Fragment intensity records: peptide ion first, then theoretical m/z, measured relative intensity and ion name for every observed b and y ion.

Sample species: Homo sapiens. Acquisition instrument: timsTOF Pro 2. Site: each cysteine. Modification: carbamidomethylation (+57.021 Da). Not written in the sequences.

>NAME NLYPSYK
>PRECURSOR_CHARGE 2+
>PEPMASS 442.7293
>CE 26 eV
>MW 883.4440
[310.1761] 47 = y2+
[391.1976] 39 = b3+
[397.2082] 56 = y3+
[494.2609] 100 = y4+
[575.2824] 62 = b5+
[657.3243] 97 = y5+
[738.3457] 35 = b6+
[770.4083] 61 = y6+

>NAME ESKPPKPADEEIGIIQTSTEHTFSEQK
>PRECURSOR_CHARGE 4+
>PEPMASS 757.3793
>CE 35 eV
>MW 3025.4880
[275.1714] 29 = y2+
[345.1768] 34 = b3+
[438.7141] 48 = y7++
[442.2296] 44 = b4+
[475.7507] 45 = b9++
[491.2460] 54 = y4+
[540.2720] 52 = b10++
[597.2753] 35 = y10++
[604.7933] 48 = b11++
[638.3144] 5 = y5+
[647.7991] 31 = y11++
[661.3353] 88 = b12++
[667.3774] 21 = b6+
[689.8461] 63 = b13++
[711.8284] 72 = y12++
[739.3621] 31 = y6+
[746.3881] 54 = b14++
[768.3704] 96 = y13++
[802.9302] 40 = b15++
[824.9125] 51 = y14++
[835.4672] 5 = b8+
[853.4232] 100 = y15++
[866.9594] 33 = b16++
[876.4210] 39 = y7+
[909.9653] 31 = y16++
[917.4833] 35 = b17++
[950.4942] 6 = b9+
[960.9993] 27 = b18++
[974.4866] 47 = y17++
[1005.4636] 21 = y8+
[1039.0078] 22 = y18++
[1079.5367] 21 = b10+
[1096.5214] 44 = y19++
[1106.5112] 39 = y9+
[1132.0399] 26 = y20++
[1180.5663] 27 = y21++
[1193.5433] 22 = y10+
[1208.5793] 35 = b11+
[1244.6138] 28 = y22++
[1268.6320] 12 = b23++
[1294.5909] 34 = y11+
[1321.6635] 17 = b12+
[1378.6849] 14 = b13+
[1422.6495] 26 = y12+

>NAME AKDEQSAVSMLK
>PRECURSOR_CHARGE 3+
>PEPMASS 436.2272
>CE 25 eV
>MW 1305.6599
[260.1969] 15 = y2+
[315.1663] 9 = b3+
[330.1534] 14 = b6++
[391.2374] 25 = y3+
[432.2364] 10 = y8++
[444.2089] 13 = b4+
[478.2694] 44 = y4+
[554.2712] 12 = y10++
[572.2675] 25 = b5+
[577.3378] 100 = y5+
[580.7844] 19 = b11++
[618.3187] 17 = y11++
[648.3749] 31 = y6+
[659.2995] 37 = b6+
[730.3366] 32 = b7+
[735.4069] 10 = y7+
[829.4050] 22 = b8+
[863.4655] 10 = y8+
[992.5081] 5 = y9+

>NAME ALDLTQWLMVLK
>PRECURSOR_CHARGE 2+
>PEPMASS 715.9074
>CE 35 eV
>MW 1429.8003
[260.1969] 36 = y2+
[300.1554] 54 = b3+
[359.2653] 35 = y3+
[413.2395] 35 = b4+
[490.3058] 100 = y4+
[514.2872] 45 = b5+
[603.3898] 36 = y5+
[642.3457] 45 = b6+
[789.4691] 32 = y6+
[828.4250] 26 = b7+
[917.5277] 35 = y7+
[941.5091] 31 = b8+
[1018.5754] 47 = y8+
[1072.5496] 23 = b9+
[1131.6594] 35 = y9+
[1171.6180] 16 = b10+
[1246.6864] 46 = y10+
[1284.7020] 30 = b11+

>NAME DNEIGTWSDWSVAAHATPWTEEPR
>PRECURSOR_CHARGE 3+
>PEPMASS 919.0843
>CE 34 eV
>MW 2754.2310
[230.0771] 71 = b2+
[359.1198] 80 = b3+
[457.7220] 63 = y7++
[472.2038] 54 = b4+
[529.2253] 50 = b5+
[612.2938] 62 = y10++
[630.2729] 38 = b6+
[647.8124] 91 = y11++
[683.3309] 54 = y12++
[776.3812] 40 = y14++
[816.3522] 20 = b7+
[914.4366] 70 = y7+
[921.4081] 57 = b17++
[926.9343] 39 = y16++
[970.4503] 72 = y17++
[1018.4113] 41 = b9+
[1063.4900] 21 = y18++
[1114.0138] 55 = y19++
[1142.5245] 100 = y20++
[1199.0665] 19 = y21++
[1223.5803] 18 = y10+
[1263.5879] 32 = y22++
[1365.6545] 21 = y12+

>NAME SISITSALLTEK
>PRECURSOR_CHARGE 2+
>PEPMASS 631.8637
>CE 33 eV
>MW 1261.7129
[201.1234] 24 = b2+
[288.1554] 33 = b3+
[377.2031] 44 = y3+
[401.2395] 33 = b4+
[490.2871] 35 = y4+
[502.2871] 52 = b5+
[589.3192] 35 = b6+
[603.3712] 29 = y5+
[660.3563] 24 = b7+
[674.4083] 51 = y6+
[761.4404] 42 = y7+
[773.4404] 31 = b8+
[862.4880] 54 = y8+
[975.5721] 35 = y9+
[987.5721] 5 = b10+
[1062.6041] 100 = y10+

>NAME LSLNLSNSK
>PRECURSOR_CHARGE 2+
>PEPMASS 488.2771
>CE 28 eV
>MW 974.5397
[435.2198] 60 = y4+
[541.3344] 92 = b5+
[548.3038] 100 = y5+
[628.3665] 42 = b6+
[775.4308] 47 = y7+
[862.4629] 57 = y8+

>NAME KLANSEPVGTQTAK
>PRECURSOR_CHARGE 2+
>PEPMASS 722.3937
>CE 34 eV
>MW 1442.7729
[313.2234] 48 = b3+
[319.1976] 35 = y3+
[447.2562] 28 = y4+
[514.2984] 57 = b5+
[605.3253] 78 = y6+
[643.3409] 44 = b6+
[801.4465] 100 = y8+
[839.4622] 35 = b8+
[896.4836] 18 = b9+
[997.5313] 7 = b10+
[1017.5211] 29 = y10+
[1125.5898] 49 = b11+
[1131.5641] 37 = y11+
[1202.6012] 33 = y12+
[1226.6376] 53 = b12+
[1315.6852] 7 = y13+

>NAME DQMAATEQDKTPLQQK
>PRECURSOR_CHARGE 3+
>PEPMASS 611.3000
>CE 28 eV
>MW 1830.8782
[244.0928] 22 = b2+
[375.1333] 14 = b3+
[403.2299] 3 = y3+
[446.1704] 13 = b4+
[516.3140] 17 = y4+
[517.2075] 5 = b5+
[543.3011] 12 = y9++
[613.3668] 15 = y5+
[618.2552] 9 = b6+
[658.3463] 27 = y11++
[693.8648] 26 = y12++
[714.4145] 6 = y6+
[729.3834] 38 = y13++
[747.2978] 5 = b7+
[779.3643] 9 = b14++
[794.9036] 100 = y14++
[842.5095] 16 = y7+
[858.9329] 22 = y15++
[957.5364] 13 = y8+
[1214.6376] 7 = y10+
[1315.6852] 17 = y11+